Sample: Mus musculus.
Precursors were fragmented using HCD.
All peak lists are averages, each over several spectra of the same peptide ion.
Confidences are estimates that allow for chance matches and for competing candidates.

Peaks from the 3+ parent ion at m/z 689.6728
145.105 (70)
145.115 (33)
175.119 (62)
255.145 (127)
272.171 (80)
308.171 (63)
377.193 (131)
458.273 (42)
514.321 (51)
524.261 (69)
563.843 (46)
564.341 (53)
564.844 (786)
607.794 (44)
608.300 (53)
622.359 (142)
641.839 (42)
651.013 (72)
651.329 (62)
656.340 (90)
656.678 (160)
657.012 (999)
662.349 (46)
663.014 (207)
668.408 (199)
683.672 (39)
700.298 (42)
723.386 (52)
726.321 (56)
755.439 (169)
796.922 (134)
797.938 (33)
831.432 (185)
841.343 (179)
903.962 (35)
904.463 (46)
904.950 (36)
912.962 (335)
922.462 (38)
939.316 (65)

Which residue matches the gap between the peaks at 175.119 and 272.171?
The gap is 97.052, which matches proline (P), residue mass 97.053.

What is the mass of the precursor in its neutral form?
(m/z − 1.00728) × 3 = 2065.997 Da.

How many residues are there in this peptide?
The peptide has 15 residues.

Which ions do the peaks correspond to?
- 175.12: y1 +R
- 272.17: y2 +P
- 458.27: y4 +SV
- 668.41: y6 +PL
- 755.44: y7 +S
- 514.32: y8^2+ +K[+144.1021]
- 564.84: y9^2+ +T
- 622.36: y10^2+ +D
- 723.39: y12^2+ +SD
- 796.92: y13^2+ +F
- 308.17: b1 +[+144.1021]-Y
- 939.32: b6
- 700.30: b9^2+ +TK[+144.1021]S
- 255.15: y2-NH3
- 831.43: y14-H3PO4^2+
- 377.19: b2-H3PO4
- 524.26: b3-H3PO4
- 726.32: b5-H3PO4
- 841.34: b6-H3PO4
- 607.79: b8-H3PO4^2+
- 657.01: prec-H3PO4^3+
- 683.67: prec-H2O^3+
- 145.11: intact tag
- 608.30: b8-H3PO4^2+ isotope

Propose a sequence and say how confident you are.
#1 [+144.1021]-YS[+79.9663]FSDDTK[+144.1021]SPLSVPR (confidence 0.98)

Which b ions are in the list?
b1, b6 and b9.

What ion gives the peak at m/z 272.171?
m/z 272.171 is due to y2, that is, the last 2 residues (PR), charge 1+.